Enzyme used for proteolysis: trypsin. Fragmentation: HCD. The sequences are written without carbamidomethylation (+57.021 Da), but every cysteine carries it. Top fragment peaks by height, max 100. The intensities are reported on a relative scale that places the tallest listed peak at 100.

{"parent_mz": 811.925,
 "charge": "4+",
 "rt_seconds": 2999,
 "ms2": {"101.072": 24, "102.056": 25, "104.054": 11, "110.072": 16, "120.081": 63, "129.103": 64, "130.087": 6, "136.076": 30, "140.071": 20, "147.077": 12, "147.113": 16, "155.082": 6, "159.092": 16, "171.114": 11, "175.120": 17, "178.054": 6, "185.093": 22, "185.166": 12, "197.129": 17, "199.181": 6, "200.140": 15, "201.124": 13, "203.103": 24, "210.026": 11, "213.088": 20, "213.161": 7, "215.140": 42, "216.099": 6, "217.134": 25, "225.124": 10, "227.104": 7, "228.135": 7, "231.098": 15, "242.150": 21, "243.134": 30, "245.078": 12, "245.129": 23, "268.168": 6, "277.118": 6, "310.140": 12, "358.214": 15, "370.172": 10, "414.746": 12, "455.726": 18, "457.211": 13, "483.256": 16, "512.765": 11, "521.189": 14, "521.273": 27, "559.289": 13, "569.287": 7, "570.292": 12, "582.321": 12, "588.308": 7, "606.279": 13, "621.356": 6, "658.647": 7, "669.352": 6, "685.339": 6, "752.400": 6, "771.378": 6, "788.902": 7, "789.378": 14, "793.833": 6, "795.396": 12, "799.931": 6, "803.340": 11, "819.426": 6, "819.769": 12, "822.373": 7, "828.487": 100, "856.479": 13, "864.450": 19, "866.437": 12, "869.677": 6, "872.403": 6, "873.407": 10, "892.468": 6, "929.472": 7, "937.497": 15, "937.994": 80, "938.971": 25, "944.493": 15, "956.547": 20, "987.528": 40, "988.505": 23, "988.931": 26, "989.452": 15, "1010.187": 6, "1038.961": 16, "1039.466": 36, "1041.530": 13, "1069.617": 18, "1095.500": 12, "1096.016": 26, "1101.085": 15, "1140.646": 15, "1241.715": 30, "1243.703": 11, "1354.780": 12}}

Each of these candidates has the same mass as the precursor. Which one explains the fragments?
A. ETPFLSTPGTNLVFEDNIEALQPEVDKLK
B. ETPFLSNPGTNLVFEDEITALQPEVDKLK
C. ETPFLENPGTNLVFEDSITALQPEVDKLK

ETPFLSNPGTNLVFEDEITALQPEVDKLK, candidate B. Totals of matched b and y ions: 9 for A, 18 for B and 11 for C.

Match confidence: 0.99
Labelled peaks: {"imm Q": 101.072, "a1": 102.056, "imm F": 120.081, "y1-H2O": 129.103, "y1-NH3": 130.087, "y1": 147.113, "a2": 203.103, "b2-H2O": 213.088, "b2": 231.098, "b3-H2O": 310.140, "int. PFL": 358.214, "int. NPGT": 370.172, "y7 2+": 414.746, "b4-H2O": 457.211, "int. PGTNL": 483.256, "int. FEDE": 521.189, "int. PFLSN": 559.289, "b5-H2O": 570.292, "int. PGTNLV": 582.321, "b5": 588.308, "y11 2+": 621.356, "b7-H2O": 771.378, "b7": 789.378, "y14 2+": 799.931, "y22 3+": 819.426, "y7": 828.487, "y15 2+": 864.450, "y16-NH3 2+": 929.472, "y16 2+": 937.994, "y8": 956.547, "y17 2+": 987.528, "y9": 1069.617, "y19 2+": 1101.085, "y10": 1140.646, "y11": 1241.715, "y12": 1354.780}